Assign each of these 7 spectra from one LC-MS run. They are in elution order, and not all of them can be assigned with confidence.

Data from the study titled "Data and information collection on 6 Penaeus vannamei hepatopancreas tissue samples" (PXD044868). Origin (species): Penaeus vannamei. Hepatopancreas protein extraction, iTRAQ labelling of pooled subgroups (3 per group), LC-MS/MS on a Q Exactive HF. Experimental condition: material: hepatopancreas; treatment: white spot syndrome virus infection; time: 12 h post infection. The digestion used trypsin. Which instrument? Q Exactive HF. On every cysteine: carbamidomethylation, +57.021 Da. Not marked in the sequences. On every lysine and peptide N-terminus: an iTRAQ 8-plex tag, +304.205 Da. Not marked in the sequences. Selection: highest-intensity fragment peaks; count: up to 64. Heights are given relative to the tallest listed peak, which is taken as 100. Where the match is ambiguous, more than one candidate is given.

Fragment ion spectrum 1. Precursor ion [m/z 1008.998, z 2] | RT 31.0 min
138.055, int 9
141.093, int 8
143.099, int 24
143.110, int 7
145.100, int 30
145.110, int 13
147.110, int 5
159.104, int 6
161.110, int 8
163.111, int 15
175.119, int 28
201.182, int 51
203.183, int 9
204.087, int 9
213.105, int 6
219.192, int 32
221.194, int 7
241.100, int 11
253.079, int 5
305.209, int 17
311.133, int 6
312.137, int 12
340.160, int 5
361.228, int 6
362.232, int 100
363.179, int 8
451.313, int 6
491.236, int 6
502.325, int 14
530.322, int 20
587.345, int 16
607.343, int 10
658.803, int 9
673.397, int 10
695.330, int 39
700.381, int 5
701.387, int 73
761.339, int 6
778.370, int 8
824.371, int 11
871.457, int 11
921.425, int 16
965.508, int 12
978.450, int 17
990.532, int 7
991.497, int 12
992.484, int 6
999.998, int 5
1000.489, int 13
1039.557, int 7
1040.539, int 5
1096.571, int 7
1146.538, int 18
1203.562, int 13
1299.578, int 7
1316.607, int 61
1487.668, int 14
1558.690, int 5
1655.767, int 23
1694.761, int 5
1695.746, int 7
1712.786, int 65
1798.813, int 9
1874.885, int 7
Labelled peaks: y1 (175.119), y3 (363.179), y4 (491.236), y6 (695.330), y7 (824.371), y8 (921.425), y9 (978.450), y11 (1146.538), y12 (1203.562), y13 (1316.607), y13^2+ (658.803), y15 (1487.668), y16 (1558.690), y17 (1655.767), b1 (362.232), b3 (530.322), b4 (587.345), b5 (701.387), b7 (871.457), b9 (1039.557), b10 (1096.571), y13-NH3 (1299.578), a3 (502.325), a5 (673.397), precursor-H2O^2+ (999.998), precursor-NH3^2+ (1000.489), PAGN internal (340.160)
Peptide: GPAGNP[+15.9949]GPAGPQ[+0.9840]GFQGMR
Estimated confidence: moderate, 80%
Alternative assignments: none of these (very low, 20%)
Measured neutral mass: 2015.981 Da

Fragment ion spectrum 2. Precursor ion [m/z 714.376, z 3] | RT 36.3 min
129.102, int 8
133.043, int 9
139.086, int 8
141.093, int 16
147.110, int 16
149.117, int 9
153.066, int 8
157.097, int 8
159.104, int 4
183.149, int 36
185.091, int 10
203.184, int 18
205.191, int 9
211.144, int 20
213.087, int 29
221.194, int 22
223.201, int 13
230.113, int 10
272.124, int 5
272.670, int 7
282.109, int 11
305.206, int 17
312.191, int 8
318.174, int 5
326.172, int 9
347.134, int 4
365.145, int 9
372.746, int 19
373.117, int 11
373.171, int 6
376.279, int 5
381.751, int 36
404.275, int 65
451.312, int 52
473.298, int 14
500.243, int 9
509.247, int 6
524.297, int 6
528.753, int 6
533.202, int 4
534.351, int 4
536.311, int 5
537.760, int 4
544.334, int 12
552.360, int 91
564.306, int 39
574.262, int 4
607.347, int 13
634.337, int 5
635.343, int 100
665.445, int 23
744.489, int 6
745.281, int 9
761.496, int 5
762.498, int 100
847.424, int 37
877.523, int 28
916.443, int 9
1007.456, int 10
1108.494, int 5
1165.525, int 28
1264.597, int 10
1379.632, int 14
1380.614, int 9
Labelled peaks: y1 (451.312), y2 (552.360), y3 (665.445), y4 (762.498), y4^2+ (381.751), y5 (877.523), b1 (404.275), b2 (564.306), b3 (635.343), b5 (847.424), b6 (1007.456), b7 (1108.494), b8 (1165.525), b9 (1264.597), b10 (1379.632), y2-H2O (534.351), y4-H2O (744.489), y4-H2O^2+ (372.746), a1 (376.279), a2 (536.311), a3 (607.347), GV-CO internal (129.102), GV internal (157.097), PL-CO internal (183.149), PD-CO internal (185.091), PL internal (211.144), PD internal (213.087), GVD internal (272.124), PLT internal (312.191), PDC internal (373.117), TGVD internal (373.171), imm C(cam) (133.043)
Peptide: VCAPDCTGVDPLTK
Estimated confidence: very high, 99%
Chemical formula: C77[13C]14H153N23[15N]2O29S2 | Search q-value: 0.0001 | Measured neutral mass: 2140.106 Da | Peptide ends: one end was not made by the enzyme

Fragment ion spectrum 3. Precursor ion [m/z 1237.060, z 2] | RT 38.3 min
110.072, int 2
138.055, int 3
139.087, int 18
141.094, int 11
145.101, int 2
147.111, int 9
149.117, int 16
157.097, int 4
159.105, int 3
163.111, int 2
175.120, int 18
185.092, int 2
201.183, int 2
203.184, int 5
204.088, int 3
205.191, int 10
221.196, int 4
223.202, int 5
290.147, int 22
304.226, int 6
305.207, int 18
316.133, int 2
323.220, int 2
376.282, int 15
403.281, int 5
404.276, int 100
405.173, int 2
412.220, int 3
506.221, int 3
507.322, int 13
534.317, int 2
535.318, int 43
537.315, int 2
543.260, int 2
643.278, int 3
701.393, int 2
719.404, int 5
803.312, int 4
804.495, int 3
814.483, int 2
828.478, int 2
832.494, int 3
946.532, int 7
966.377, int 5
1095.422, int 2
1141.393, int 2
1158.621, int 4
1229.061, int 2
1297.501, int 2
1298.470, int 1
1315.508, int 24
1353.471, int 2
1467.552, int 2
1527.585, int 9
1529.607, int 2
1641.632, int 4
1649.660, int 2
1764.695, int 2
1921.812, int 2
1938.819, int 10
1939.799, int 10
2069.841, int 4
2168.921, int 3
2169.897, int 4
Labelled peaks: y1 (175.120), y2 (290.147), y3 (405.173), y4 (506.221), y5 (643.278), y6 (803.312), y7 (966.377), y8 (1095.422), y10 (1315.508), y12 (1527.585), y13 (1641.632), y16 (1938.819), y17 (2069.841), b2 (535.318), b4 (719.404), b5 (832.494), b6 (946.532), b8 (1158.621), y10-H2O (1297.501), y10-NH3 (1298.470), b4-H2O (701.393), b5-H2O (814.483), a1 (376.282), a2 (507.322), a5 (804.495), PS-CO internal (157.097), PS internal (185.092), MPS internal (316.133), PSIN internal (412.220), imm H (110.072)
Peptide: VMPSINPDGYEYCHTDDR
Estimated confidence: very high, 99%
Chemical formula: C98[13C]7H157N28[15N]O36S2 | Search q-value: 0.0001 | Measured neutral mass: 2472.105 Da | Peptide ends: one end was not made by the enzyme

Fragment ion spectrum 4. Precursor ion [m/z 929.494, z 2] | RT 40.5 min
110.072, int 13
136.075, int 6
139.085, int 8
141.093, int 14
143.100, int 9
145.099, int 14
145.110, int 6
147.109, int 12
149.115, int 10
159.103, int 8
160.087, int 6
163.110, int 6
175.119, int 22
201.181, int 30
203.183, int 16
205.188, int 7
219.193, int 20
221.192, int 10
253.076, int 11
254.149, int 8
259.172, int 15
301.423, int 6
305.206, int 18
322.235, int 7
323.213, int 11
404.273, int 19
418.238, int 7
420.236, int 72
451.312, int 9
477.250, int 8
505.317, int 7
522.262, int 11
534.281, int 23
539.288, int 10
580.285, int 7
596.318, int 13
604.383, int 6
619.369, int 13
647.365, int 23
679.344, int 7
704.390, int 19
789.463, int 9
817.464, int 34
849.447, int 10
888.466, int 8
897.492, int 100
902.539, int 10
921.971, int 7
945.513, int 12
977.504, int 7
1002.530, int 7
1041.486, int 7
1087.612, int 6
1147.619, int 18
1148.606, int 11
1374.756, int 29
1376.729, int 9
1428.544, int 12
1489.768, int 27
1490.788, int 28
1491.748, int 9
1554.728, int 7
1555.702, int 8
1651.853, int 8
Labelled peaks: y1 (175.119), y5 (539.288), y6 (596.318), b1 (420.236), b3 (534.281), b4 (647.365), b5 (704.390), b6 (817.464), b7 (945.513), y5-NH3 (522.262), y12-CH4SO (1147.619), a4 (619.369), precursor-CH4SO^2+ (897.492)
Peptide: DGGIGIQGIM[+15.9949]GPP[+15.9949]GPR
Estimated confidence: moderate, 65%
Alternative assignments: none of these (very low, 35%)
Measured neutral mass: 1856.973 Da

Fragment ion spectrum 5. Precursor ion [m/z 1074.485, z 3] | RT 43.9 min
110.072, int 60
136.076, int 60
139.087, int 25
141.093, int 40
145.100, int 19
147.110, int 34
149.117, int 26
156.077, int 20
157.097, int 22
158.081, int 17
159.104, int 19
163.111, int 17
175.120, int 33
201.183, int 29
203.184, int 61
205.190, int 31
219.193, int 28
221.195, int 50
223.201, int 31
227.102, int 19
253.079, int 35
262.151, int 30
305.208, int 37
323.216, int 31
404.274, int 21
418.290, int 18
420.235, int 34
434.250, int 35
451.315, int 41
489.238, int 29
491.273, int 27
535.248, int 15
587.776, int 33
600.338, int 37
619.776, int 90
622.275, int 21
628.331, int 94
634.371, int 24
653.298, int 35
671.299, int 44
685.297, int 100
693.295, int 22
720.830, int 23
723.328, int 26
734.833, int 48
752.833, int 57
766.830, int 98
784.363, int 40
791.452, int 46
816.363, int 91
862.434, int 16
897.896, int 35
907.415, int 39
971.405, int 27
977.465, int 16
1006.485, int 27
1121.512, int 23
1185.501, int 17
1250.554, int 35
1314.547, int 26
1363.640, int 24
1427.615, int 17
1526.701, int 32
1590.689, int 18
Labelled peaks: y1 (175.120), y2 (262.151), y5 (535.248), y6 (622.275), y7 (723.328), y9 (971.405), y11 (1185.501), y12 (1314.547), y13 (1427.615), b1 (434.250), y9-CH4SO (907.415), y10-CH4SO (1006.485), y11-CH4SO (1121.512), y12-CH4SO (1250.554), imm H (110.072), imm Y (136.076)
Peptide: ESHPHDMNMYVFIEDVTM[+15.9949]TSGSESR at M+2
Estimated confidence: high, 85%
Alternative assignments: none of these (very low, 15%)
Chemical formula: C128[13C]7H207N36[15N]O48S3 | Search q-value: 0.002 | Measured neutral mass: 3220.433 Da (M+2 peak)

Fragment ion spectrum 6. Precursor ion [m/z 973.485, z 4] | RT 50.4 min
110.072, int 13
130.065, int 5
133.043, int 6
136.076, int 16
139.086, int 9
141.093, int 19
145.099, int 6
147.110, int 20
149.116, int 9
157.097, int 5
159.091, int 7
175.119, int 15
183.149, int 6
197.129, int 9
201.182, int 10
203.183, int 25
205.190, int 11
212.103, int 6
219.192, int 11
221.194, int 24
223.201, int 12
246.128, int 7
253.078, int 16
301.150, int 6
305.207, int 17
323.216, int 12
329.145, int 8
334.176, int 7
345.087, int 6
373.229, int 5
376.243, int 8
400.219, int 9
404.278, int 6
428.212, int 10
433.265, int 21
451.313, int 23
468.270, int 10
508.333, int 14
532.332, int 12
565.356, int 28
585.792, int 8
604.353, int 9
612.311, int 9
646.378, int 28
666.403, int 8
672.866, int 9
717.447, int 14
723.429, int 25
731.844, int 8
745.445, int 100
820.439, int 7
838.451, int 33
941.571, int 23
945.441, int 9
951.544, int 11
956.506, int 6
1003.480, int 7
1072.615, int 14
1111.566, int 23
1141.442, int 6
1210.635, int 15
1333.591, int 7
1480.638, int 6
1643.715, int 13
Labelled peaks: y1 (451.313), y2 (508.333), y3 (565.356), y4 (666.403), y5 (723.429), y6 (838.451), y7 (951.544), y8 (1111.566), y9 (1210.635), b1 (433.265), b2 (532.332), b3 (646.378), b4 (745.445), b6 (941.571), b7 (1072.615), y6-H2O (820.439), a4 (717.447), VG internal (157.097), VP internal (197.129), VGDG internal (329.145), YGI internal (334.176), imm C(cam) (133.043), imm Y (136.076)
Peptide: QVNVPVMSNADCDSVYGIVGDGVVCIDGTGGK
Estimated confidence: low, 40%
Alternative assignments: none of these (low, 60%)
Measured neutral mass: 3889.911 Da

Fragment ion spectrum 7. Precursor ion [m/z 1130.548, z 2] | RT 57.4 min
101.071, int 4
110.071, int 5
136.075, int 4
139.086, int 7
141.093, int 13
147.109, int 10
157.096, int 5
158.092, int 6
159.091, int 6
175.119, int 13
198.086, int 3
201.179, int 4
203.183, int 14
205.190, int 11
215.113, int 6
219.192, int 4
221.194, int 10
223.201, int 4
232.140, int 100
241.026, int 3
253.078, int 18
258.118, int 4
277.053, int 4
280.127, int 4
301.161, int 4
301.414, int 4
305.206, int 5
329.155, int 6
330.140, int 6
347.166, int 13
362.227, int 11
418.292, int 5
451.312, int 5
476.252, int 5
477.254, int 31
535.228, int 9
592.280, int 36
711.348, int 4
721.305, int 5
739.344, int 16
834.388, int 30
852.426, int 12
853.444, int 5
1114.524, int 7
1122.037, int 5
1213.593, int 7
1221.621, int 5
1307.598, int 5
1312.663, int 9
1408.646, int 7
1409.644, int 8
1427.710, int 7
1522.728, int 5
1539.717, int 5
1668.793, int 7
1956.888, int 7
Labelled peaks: y1 (175.119), y2 (232.140), y3 (347.166), y5 (535.228), y6 (721.305), y7 (834.388), y12 (1307.598), y13 (1408.646), y15 (1668.793), b1 (362.227), b2 (477.254), b3 (592.280), b4 (739.344), b5 (852.426), y1-NH3 (158.092), y2-NH3 (215.113), y3-H2O (329.155), y3-NH3 (330.140), precursor-NH3^2+ (1122.037), imm W (159.091), y13 M+1 (1409.644)
Peptide: GDDFLTSGTLDLWGMN[+0.9840]GR
Estimated confidence: very high, 99%
Chemical formula: C91[13C]7H150N25[15N]O33S | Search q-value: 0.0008 | Measured neutral mass: 2259.081 Da